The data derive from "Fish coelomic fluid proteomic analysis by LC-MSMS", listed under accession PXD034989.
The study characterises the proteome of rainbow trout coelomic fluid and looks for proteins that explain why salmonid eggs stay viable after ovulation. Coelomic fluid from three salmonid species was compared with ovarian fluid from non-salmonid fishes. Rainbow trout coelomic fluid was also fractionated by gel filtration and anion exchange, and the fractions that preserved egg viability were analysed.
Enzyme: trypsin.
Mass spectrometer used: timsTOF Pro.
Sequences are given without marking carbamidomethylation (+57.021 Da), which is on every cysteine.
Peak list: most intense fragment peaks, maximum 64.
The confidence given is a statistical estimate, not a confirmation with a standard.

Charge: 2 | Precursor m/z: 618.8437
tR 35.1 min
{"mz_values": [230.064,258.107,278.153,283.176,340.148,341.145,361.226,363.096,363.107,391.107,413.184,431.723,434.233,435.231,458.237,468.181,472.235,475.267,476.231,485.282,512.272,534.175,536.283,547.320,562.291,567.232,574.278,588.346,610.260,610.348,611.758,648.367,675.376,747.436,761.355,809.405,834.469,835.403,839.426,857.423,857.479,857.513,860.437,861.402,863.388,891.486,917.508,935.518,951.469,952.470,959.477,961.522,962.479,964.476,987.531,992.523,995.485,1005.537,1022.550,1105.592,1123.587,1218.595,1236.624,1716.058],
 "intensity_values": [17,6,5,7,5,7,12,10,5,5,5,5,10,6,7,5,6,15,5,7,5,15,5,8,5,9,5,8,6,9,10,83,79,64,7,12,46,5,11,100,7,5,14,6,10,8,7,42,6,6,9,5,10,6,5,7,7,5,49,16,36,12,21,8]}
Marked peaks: y(4) 434.233, y(5) +L 547.320, y(6) +T 648.367, y(7) +V 747.436, y(8) +S 834.469, y(9) +T 935.518, y(10) +S 1022.550, y(11) +T 1123.587, y(9)-H2O 917.508, y(11)-H2O 1105.592, b(5)-H2O 472.235
Candidate: LTSTSVTLTSAR
Confidence: 99%
Formula: C51H93N15O20
Theoretical neutral mass: 1235.6721 Da
Precursor mass error: +0.6 ppm
Intensity explained: 39%
Bonds covered: 8 of 11
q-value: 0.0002
Precursor neutral mass: 1235.673 Da